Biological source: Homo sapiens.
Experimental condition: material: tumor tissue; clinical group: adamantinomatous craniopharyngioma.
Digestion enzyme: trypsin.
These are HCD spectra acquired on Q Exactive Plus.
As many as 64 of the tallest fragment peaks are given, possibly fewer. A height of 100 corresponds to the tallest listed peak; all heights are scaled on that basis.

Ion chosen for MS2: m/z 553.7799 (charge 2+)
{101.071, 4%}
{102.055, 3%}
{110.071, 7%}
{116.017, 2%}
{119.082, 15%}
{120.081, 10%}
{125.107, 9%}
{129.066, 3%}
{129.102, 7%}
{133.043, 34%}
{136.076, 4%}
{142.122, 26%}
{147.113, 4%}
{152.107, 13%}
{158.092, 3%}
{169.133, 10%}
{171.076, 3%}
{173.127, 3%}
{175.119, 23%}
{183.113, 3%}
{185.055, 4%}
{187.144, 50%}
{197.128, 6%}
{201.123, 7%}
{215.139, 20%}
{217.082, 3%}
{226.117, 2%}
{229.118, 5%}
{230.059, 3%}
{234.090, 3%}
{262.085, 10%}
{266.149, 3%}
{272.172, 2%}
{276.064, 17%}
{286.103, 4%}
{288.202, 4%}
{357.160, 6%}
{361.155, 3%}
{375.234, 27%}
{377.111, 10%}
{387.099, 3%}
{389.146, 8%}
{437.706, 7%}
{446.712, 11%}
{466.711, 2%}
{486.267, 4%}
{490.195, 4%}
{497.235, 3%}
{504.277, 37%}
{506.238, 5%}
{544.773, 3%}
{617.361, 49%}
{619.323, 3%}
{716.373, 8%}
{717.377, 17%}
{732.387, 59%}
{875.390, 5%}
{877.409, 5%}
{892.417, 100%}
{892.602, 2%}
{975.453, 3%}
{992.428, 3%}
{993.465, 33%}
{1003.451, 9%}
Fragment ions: 175.119 (y1 +R), 288.202 (y2 +L), 375.234 (y3 +S), 504.277 (y4 +E), 617.361 (y5 +L), 732.387 (y6 +D), 892.417 (y7 +C[+57.0215]), 446.712 (y7^2), 993.465 (y8 +T), 497.235 (y8^2), 215.139 (b2 +LT), 490.195 (b4 +C[+57.0215]D), 158.092 (y1-NH3), 486.267 (y4-H2O), 875.390 (y7-NH3), 437.706 (y7-H2O^2), 975.453 (y8-H2O), 197.128 (b2-H2O), 357.160 (b3-H2O), 187.144 (a2), 544.773 (precursor-H2O^2), 173.127 (internal SL-CO), 183.113 (internal SL-H2O), 201.123 (internal SL), 217.082 (internal ES), 229.118 (internal DL), 234.090 (internal TC[+57.0215]-CO), 262.085 (internal TC[+57.0215]), 276.064 (internal C[+57.0215]D), 377.111 (internal TC[+57.0215]D), 389.146 (internal C[+57.0215]DL), 102.055 (E immonium), 133.043 (C(cam) immonium)
Best hit: LTC[+57.0215]DLESLR
Posterior probability: 99%
Other contenders: none found
Mods: carbamidomethylation on C3; Elemental formula: C45H79N13O17S; Theoretical neutral mass: 1105.5438 Da; Error: +1.3 ppm; Intensity explained: 75%; Cleavages seen: 8 of 8; Organism: Homo sapiens; Specificity: one end was not made by the enzyme